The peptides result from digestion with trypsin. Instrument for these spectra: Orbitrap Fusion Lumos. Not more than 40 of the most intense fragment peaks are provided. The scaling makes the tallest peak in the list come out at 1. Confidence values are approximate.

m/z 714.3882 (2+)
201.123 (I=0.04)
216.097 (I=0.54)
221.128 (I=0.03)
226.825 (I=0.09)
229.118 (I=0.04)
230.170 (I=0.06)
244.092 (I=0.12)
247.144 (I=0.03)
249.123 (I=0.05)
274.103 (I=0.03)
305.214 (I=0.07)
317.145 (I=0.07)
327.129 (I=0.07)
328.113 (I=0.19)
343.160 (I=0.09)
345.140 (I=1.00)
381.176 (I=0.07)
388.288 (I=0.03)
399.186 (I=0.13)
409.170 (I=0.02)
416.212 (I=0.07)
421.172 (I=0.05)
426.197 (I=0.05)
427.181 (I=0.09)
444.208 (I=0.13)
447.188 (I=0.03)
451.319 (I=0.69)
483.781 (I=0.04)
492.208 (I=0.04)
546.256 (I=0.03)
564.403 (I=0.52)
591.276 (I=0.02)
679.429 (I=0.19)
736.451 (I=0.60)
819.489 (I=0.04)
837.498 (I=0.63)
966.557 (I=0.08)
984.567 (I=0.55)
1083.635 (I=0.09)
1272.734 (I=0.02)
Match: TNEVFTGDIK[TMTpro] (high, 99%)
Modifications: a TMTpro tag on K10 | Chemical formula: C57[13C]7H103N13[15N]2O21 | Monoisotopic mass: 1426.7628 Da | Precursor error: -0.7 ppm | Cleavages seen: 8 of 9 | Source protein: Putative translation initiation inhibitor (tdcF, Q6MM76) | Organism: Bdellovibrio bacteriovorus | Observed mass: 1426.762 Da | Residues the ladder does not order: T1-N2
Labelled peaks: 201.123 [int. EV-28]; 216.097 [b2]; 221.128 [int. FT-28]; 229.118 [int. EV]; 244.092 [int. NE]; 247.144 [int. VF]; 249.123 [int. FT]; 274.103 [int. TGD]; 305.214 [cleaved tag]; 317.145 [a3]; 327.129 [b3-18]; 328.113 [b3-17]; 343.160 [int. NEV]; 345.140 [b3]; 416.212 [a4]; 421.172 [int. FTGD]; 426.197 [b4-18]; 427.181 [b4-17]; 444.208 [b4]; 451.319 [y1]; 483.781 [y6-18^2+]; 564.403 [y2]; 591.276 [b5]; 679.429 [y3]; 736.451 [y4]; 819.489 [y5-18]; 837.498 [y5]; 966.557 [y6-18]; 984.567 [y6]; 1083.635 [y7]